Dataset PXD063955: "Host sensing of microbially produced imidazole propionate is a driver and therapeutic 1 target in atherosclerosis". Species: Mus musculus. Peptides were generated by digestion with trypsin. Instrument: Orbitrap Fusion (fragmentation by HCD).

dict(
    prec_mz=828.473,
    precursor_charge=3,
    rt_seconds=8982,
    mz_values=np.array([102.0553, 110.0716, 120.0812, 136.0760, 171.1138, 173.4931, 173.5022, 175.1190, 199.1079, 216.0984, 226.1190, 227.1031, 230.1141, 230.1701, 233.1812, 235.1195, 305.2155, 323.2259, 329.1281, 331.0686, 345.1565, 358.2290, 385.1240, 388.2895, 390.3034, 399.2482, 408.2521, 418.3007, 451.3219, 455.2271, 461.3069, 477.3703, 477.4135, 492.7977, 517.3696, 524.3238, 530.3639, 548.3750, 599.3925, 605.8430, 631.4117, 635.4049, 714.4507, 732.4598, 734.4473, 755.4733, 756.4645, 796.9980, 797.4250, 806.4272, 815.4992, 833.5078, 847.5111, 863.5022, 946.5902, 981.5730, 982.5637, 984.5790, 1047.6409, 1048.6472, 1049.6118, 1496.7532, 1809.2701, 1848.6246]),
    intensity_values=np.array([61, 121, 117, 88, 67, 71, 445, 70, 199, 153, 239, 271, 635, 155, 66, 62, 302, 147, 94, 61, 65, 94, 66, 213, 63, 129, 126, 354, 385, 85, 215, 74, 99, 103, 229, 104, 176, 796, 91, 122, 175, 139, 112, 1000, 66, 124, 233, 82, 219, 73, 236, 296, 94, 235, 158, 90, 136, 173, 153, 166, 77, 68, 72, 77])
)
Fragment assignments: 230.1141 (y2 +PN) | 455.2271 (y4 +PQ) | 984.5790 (y6 +PK(tmtpro)) | 492.7977 (y6++) | 605.8430 (y8++ +PE) | 418.3007 (b1 +(tmtpro)-L) | 517.3696 (b2 +V) | 631.4117 (b3 +N) | 732.4598 (b4 +T) | 833.5078 (b5 +T) | 946.5902 (b6 +I) | 1047.6409 (b7 +T) | 714.4507 (b4-H2O) | 815.4992 (b5-H2O) | 390.3034 (a1) | 755.4733 (internal PK(tmtpro)PQ) | 756.4645 (internal PEPK(tmtpro)) | 981.5730 (internal PEPK(tmtpro)PQ) | 102.0553 (imm(E)) | 305.2155 (intact tag) | 1048.6472 (b7 isotope)
Proposed sequence: (tmtpro)-LVNTTITPEPEPK(tmtpro)PQPN, near certain
Mods: a TMTpro tag on the N-terminus and a TMTpro tag on K13
Formula: C99[13C]14H185N23[15N]4O34
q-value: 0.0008
Observed mass: 2482.397 Da
Residues the ladder does not order: P8-E9, P10-E11, P12-K13, P14-Q15, P16-N17